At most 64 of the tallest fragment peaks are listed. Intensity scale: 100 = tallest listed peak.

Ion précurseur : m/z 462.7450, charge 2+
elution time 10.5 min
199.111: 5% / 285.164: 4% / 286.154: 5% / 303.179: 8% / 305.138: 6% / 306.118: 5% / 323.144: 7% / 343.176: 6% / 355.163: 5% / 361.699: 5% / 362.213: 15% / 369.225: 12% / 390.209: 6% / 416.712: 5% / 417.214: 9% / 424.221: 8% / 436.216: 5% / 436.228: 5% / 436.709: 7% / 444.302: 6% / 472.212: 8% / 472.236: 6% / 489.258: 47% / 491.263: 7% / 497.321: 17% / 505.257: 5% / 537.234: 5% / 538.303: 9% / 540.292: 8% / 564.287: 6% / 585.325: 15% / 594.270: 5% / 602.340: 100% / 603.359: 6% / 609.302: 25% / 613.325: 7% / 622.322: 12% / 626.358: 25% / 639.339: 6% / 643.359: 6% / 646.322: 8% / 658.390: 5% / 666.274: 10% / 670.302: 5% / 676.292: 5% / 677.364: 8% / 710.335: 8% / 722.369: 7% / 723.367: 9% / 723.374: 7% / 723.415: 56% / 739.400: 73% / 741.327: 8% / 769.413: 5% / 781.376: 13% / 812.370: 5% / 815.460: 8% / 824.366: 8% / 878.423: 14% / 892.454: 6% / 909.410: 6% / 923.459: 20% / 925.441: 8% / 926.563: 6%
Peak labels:
303.18 y2
489.26 y3
602.34 y4
739.40 y5
323.14 b3
436.23 b4
285.16 y2-H2O
286.15 y2-NH3
472.24 y3-NH3
585.33 y4-NH3
722.37 y5-NH3
305.14 b3-H2O
306.12 b3-NH3
Match: GQHLWQR
Confidence: 0.95
Mods: none
Chemical formula: C41H61N15O10
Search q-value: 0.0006
Source protein: Metabotropic glutamate receptor 5 (GRM5, P41594)
Species: Homo sapiens
Neutral mass: 923.475 Da

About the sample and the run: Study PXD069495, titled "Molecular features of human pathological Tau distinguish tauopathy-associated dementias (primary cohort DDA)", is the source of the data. This sample is of Homo sapiens origin. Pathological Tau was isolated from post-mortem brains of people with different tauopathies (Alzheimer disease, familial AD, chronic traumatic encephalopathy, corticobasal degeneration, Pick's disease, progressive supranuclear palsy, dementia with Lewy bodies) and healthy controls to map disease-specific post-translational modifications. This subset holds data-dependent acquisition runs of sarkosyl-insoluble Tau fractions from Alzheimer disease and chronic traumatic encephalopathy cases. Experimental condition: material: cerebral cortex; clinical group: chronic traumatic encephalopathy; extract: sarkosyl-insoluble fraction. Protein digestion was performed with trypsin. Recorded on timsTOF Pro.